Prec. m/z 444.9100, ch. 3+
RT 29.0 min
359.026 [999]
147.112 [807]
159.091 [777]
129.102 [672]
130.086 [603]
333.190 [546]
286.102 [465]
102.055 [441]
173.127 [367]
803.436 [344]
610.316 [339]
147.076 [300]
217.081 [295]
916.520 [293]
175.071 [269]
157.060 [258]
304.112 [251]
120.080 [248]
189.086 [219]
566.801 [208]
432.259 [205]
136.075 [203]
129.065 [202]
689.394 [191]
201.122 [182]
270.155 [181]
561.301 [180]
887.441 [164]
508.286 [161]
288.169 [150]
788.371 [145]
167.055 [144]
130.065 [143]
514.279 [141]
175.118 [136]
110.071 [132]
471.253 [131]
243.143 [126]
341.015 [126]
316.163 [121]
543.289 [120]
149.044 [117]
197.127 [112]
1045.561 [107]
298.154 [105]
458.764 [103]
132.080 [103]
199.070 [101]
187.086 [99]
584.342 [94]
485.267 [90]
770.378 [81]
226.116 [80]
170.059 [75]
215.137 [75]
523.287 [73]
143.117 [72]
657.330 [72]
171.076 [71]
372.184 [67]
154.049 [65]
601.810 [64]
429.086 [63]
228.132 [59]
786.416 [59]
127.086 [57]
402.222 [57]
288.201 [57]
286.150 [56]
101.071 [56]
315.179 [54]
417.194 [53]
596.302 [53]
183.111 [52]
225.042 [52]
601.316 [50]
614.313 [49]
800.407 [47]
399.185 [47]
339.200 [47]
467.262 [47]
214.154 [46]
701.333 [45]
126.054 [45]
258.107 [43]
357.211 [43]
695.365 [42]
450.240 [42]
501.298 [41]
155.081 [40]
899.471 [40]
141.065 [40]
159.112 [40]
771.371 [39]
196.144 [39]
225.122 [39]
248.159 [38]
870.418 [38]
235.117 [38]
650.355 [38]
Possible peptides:
1. ISSELNKEVWK (0.99)
Modifications: none
Calculated monoisotopic mass: 1331.7085 Da
Precursor error: -0.3 ppm
Cleavages seen: 10 of 10
Protein's organism: Phaeodactylum tricornutum
Peak identities:
- 102.055: E immonium
- 129.102: y1-H2O
- 130.086: y1-NH3
- 147.112: y1
- 159.091: W immonium
- 173.127: a2
- 183.111: b2-H2O
- 201.122: b2
- 286.102: internal-SSE-H2O
- 304.112: internal-SSE
- 315.179: y2-H2O
- 316.163: y2-NH3
- 333.190: y2
- 339.200: internal-KEV-H2O
- 357.211: internal-KEV
- 372.184: internal-NKE
- 399.185: b4-H2O
- 402.222: y6 2+
- 417.194: b4
- 432.259: y3
- 458.764: y7 2+
- 471.253: internal-NKEV
- 485.267: internal-ELNK
- 514.279: y8-H2O 2+
- 523.287: y8 2+
- 543.289: y4-H2O
- 561.301: y4
- 566.801: y9 2+
- 601.316: y10-H2O 2+
- 610.316: y10 2+
- 689.394: y5
- 786.416: y6-NH3
- 803.436: y6
- 916.520: y7
- 1045.561: y8

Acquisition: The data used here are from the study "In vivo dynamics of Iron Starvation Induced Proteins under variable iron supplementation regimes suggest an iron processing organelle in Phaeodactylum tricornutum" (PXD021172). This sample is of Phaeodactylum tricornutum origin. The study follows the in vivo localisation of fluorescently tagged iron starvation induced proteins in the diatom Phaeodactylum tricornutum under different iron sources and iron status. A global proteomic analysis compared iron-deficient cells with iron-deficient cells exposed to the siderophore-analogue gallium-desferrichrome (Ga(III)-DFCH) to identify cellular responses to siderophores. Sample conditions: material: cells. The digest was prepared with trypsin. Instrument used: Q Exactive Plus.